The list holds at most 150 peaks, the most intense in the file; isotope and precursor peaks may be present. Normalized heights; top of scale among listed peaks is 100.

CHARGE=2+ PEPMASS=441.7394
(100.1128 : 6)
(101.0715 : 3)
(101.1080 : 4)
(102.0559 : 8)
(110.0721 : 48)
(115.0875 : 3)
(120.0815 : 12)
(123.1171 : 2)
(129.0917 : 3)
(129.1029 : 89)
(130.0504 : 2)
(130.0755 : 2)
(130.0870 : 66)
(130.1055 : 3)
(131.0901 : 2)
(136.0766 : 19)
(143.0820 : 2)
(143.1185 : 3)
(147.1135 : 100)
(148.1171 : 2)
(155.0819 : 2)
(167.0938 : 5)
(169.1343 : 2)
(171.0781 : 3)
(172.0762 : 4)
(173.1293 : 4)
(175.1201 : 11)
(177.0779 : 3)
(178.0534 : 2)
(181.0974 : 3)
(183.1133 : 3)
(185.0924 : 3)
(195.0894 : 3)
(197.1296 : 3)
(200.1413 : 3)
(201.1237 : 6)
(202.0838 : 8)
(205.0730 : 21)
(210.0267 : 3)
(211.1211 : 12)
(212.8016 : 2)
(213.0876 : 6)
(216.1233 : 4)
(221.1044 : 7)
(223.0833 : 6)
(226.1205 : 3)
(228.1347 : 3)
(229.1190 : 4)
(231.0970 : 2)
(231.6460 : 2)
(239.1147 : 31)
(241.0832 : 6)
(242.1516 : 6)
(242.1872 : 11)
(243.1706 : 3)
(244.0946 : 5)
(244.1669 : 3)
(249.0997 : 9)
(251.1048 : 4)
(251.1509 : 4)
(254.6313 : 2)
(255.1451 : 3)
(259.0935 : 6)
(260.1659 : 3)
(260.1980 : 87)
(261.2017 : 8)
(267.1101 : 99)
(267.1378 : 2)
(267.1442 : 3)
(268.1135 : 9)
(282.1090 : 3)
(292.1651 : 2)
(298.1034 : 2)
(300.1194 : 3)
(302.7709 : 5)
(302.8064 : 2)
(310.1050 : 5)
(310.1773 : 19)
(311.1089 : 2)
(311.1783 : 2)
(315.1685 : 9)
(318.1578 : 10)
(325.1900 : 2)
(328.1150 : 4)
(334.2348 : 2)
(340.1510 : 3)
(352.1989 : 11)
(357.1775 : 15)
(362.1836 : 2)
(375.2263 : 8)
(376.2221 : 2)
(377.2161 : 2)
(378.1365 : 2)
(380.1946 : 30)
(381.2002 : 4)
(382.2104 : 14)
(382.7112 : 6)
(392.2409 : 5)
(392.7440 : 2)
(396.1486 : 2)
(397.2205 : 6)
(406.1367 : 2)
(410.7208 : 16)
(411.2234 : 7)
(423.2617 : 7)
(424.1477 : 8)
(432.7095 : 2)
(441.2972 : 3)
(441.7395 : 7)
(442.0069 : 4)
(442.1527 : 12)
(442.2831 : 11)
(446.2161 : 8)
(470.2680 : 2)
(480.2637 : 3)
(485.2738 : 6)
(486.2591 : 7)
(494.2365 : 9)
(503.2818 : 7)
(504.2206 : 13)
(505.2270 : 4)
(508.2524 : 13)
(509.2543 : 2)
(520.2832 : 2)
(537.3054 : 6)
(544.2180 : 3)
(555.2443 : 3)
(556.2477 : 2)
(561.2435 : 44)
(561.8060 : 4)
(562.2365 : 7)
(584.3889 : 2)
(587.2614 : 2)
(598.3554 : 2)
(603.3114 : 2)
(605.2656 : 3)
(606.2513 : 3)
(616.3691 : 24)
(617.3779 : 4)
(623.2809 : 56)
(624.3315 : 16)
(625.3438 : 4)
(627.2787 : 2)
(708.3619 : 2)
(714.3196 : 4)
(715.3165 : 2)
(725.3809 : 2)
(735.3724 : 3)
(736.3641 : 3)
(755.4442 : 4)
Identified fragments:
y1+ +K	147.1135
y2+ +L	260.1980
y3+ +D	375.2263
y4+ +Q	503.2818
y5+ +L	616.3691
y6++ +H	377.2161
b1+ +[Formyl]-T	130.0504
b2+ +H	267.1101
b3+ +L	380.1946
b4+ +Q	508.2524
b4++	254.6313
b5+ +D	623.2809
b6+ +L	736.3641
y1-H2O+	129.1029
y1-NH3+	130.0870
y2-H2O+	242.1872
y2-NH3+	243.1706
y4-H2O+	485.2738
y4-NH3+	486.2591
y5-H2O+	598.3554
b2-H2O+	249.0997
b3-H2O+	362.1836
b5-H2O+	605.2656
b5-NH3+	606.2513
a1+	102.0559
a2+	239.1147
a3+	352.1989
precursor++	441.7395
int. DL-CO	201.1237
int. DL	229.1190
int. LQ	242.1516
int. QD	244.0946
int. HL	251.1509
int. LQD	357.1775
int. HLQD	494.2365
immonium Q	101.0715
immonium K	101.1080
immonium H	110.0721
y1-NH3+ 13C	131.0901
y1+ 13C	148.1171
y2+ 13C	261.2017
b2+ 13C	268.1135
b3+ 13C	381.2002
b4+ 13C	509.2543
y5+ 13C	617.3779
Assignment: [Formyl]-THLQDLK (90%)
Formula: C38H63N11O13
Monoisotopic mass: 881.4607 Da
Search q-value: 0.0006
Observed mass: 881.464 Da

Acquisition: The study covers Mus musculus and Rattus norvegicus. Protease for the digest: trypsin. Fragmentation | HCD.